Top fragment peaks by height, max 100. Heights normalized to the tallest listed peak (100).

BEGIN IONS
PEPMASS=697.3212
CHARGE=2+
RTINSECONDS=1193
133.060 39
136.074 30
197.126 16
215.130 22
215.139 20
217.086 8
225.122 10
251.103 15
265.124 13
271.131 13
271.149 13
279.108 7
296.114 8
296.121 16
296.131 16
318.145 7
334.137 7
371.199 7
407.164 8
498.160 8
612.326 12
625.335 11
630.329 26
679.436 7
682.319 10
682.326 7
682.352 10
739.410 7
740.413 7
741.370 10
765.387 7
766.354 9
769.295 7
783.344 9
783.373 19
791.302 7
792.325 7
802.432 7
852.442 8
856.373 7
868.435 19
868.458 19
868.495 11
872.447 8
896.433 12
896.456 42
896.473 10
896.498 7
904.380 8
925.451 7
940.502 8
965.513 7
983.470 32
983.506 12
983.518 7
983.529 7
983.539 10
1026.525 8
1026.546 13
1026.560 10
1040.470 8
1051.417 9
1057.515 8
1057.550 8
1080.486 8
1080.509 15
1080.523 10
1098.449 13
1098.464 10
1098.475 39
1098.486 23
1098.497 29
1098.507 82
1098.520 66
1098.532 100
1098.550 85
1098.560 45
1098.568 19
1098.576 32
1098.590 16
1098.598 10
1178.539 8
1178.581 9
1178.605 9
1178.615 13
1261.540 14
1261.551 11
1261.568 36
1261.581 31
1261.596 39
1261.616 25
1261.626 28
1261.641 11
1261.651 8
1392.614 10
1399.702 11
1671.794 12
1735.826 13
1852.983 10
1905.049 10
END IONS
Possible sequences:
1. (pyro)-QLEDGRTLSDYN (confident, 99%)
Calculated monoisotopic mass: 1392.6157 Da
Precursor error: +8.7 ppm
Matched intensity: 24%
Cleavages seen: 10 of 11
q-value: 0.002
Measured neutral mass: 1392.628 Da
Assignments:
133.060	y1
136.074	imm(Y)
197.126	a2
225.122	b2
279.108	y2-NH3
296.121	y2
682.319	b6
766.354	b7-NH3
783.373	b7
868.435	y7
868.458	a8
896.456	b8
925.451	y8
983.470	b9
1040.470	y9
1080.486	b10-H2O
1098.507	b10
1261.568	b11

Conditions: Species of origin: Homo sapiens. Conditions of this sample: run type: fraction series; strain: IHW09075; material: HLA-homozygous B lymphoblastoid cells; medium: RPMI with 15% fetal bovine serum and sodium pyruvate; extract: HLA-DQ-bound peptides (SPVL3 antibody affinity eluate); fraction: RP-HPLC fraction 19. The peptides were not produced by a protease digestion step. The instrument used was TripleTOF 5600.